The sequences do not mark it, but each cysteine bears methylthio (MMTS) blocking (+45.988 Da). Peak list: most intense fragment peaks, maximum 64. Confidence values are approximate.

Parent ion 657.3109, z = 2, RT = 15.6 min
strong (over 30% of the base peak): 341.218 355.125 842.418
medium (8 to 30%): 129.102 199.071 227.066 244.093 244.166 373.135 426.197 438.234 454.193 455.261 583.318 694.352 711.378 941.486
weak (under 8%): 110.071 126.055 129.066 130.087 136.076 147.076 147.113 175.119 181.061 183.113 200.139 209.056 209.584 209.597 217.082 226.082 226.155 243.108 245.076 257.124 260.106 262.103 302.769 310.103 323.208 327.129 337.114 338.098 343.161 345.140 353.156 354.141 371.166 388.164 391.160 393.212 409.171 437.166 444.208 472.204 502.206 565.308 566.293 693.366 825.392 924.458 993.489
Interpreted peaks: y1 at 147.113; y2 at 244.166; y3 at 341.218; y4 at 455.261; y5 at 583.318; y6 at 711.378; y7 at 842.418; y8 at 941.486; b2 at 245.076; b3 at 373.135; b4 at 472.204; y1-H2O at 129.102; y1-NH3 at 130.087; y2-H2O at 226.155; y3-H2O at 323.208; y4-NH3 at 438.234; y5-NH3 at 566.293; y6-NH3 at 694.352; y7-NH3 at 825.392; y8-NH3 at 924.458; b2-H2O at 227.066; b3-H2O at 355.125; b4-H2O at 454.193; a2 at 217.082; a3 at 345.140; a4 at 444.208; int. QN at 243.108; int. DQ at 244.093; int. QQ at 257.124; int. MQ at 260.106; int. DQV at 343.161; int. QQN at 371.166; int. MQQ at 388.164; int. MQQN at 502.206
Candidate peptides:
1. EDQVMQQNPPK (confidence 0.99)
Elemental formula: C54H88N16O20S
Calculated monoisotopic mass: 1312.6082 Da
Cleavages seen: 9 of 10
Protein: Myosin-7 (MYH7, P12883)
Protein's organism: Homo sapiens
Measured neutral mass: 1312.607 Da

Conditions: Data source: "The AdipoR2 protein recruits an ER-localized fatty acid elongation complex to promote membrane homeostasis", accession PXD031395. Species in the dataset: Caenorhabditis elegans and Homo sapiens. Sample details: strain: HEK293; material: cells; extract: anti-HA immunoprecipitate; method: Q Exactive HF, HCD. Protease for the digest: trypsin. MS/MS fragmentation: HCD.